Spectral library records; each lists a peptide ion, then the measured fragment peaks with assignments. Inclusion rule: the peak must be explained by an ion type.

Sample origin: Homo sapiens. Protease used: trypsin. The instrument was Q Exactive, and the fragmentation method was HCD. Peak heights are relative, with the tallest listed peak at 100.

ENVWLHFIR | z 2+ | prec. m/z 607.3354
84.045 16 immonium E-H2O
86.097 100 immonium L/I
102.056 19 a1
110.073 22 immonium H
120.082 35 immonium F
159.094 26 immonium W
175.122 29 y1
226.082 24 b2-H2O
244.095 49 b2
251.153 10 int. LH
286.671 8 y4^2+
288.206 7 y2
325.154 9 b3-H2O
427.738 7 y6-NH3^2+
435.278 20 y3
436.261 13 y6^2+
511.235 8 b4-H2O
572.337 56 y4
598.336 11 parent-H2O^2+
598.822 11 parent-NH3^2+
685.423 51 y5
871.502 64 y6
970.570 15 y7
Match confidence: very strong, 99%

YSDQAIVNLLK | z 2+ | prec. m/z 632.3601
101.072 12 immonium Q
129.104 33 y1-H2O
130.088 10 y1-NH3
136.077 100 immonium Y
147.115 20 y1
223.111 24 a2
251.107 14 b2
260.199 8 y2
327.207 6 int. IVN
487.326 8 y4
586.405 17 y5
699.487 15 y6
770.528 21 y7
1013.615 13 y9
1100.636 12 y10
Match confidence: very strong, 99%

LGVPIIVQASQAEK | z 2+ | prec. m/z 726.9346
101.072 16 immonium Q
102.056 15 immonium E
129.103 61 y1-H2O
130.087 15 y1-NH3
147.115 38 y1
171.115 22 b2
324.231 37 int. PII
423.304 10 int. VPII
562.292 18 y5
592.347 58 y11^2+
633.327 32 y6
744.360 13 y7-NH3
761.391 45 y7
860.456 88 y8
973.546 100 y9
1086.615 22 y10
1183.680 65 y11
Match confidence: very strong, 99%

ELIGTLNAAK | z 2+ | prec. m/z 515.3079
74.061 5 immonium T
84.045 4 immonium E-H2O
84.082 13 immonium K-NH3
86.097 100 immonium L/I
102.056 4 a1
115.088 3 int. AA-CO
129.104 19 y1-H2O
130.088 10 y1-NH3
143.083 3 int. AA
147.115 22 y1
171.114 3 int. IG
201.127 13 y2-NH3
215.142 27 a2
225.125 4 b2-H2O
243.137 10 b2
272.163 6 y3-NH3
403.226 4 y4
617.360 3 y6
656.377 4 y7-H2O
674.389 20 y7
787.480 10 y8
Match confidence: very strong, 99%